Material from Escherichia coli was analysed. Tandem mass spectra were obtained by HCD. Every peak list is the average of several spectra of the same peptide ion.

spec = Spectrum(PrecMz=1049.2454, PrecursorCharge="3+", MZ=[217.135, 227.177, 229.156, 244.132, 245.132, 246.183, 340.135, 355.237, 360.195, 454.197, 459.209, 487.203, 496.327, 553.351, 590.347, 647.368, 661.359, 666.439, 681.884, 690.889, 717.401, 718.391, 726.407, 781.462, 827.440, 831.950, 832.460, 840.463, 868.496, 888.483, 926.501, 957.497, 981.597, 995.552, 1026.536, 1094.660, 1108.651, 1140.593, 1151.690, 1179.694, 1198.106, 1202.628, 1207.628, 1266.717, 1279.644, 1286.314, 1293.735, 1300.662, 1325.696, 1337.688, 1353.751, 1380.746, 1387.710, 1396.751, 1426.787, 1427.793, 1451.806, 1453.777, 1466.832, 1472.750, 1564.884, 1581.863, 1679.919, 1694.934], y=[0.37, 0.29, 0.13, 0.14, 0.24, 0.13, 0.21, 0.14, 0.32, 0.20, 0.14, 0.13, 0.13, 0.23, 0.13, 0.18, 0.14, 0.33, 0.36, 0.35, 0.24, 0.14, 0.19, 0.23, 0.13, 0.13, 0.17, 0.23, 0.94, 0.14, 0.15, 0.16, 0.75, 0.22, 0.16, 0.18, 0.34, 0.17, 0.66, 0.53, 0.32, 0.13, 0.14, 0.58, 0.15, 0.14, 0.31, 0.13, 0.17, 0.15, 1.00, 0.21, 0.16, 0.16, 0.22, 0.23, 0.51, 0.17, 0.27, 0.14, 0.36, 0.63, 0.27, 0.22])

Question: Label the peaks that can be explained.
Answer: 246.183: y2; 496.327: y4; 553.351: y5; 666.439: y6; 781.462: y7; 868.496: y8; 1094.660: y10; 1151.690: y11; 1266.717: y12; 1353.751: y13; 1466.832: y14; 1581.863: y15; 1694.934: y16; 227.177: b2; 355.237: b3; 1108.651: b10; 1179.694: b11; 590.347: b11++; 1293.735: b12; 647.368: b12++; 690.889: b13++; 1451.806: b14; 726.407: b14++; 1564.884: b15; 1679.919: b16; 840.463: b16++; 1026.536: b20++; 1325.696: b26++; 229.156: y2-NH3; 681.884: b13-H2O++; 717.401: b14-H2O++; 831.950: b16-NH3++; 888.483: b17-NH3++; 832.460: b16-NH3++ M+1

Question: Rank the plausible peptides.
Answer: ILQGQALRDLANSAIDLSDGLISDLGHIVK
Match confidence: high, 99%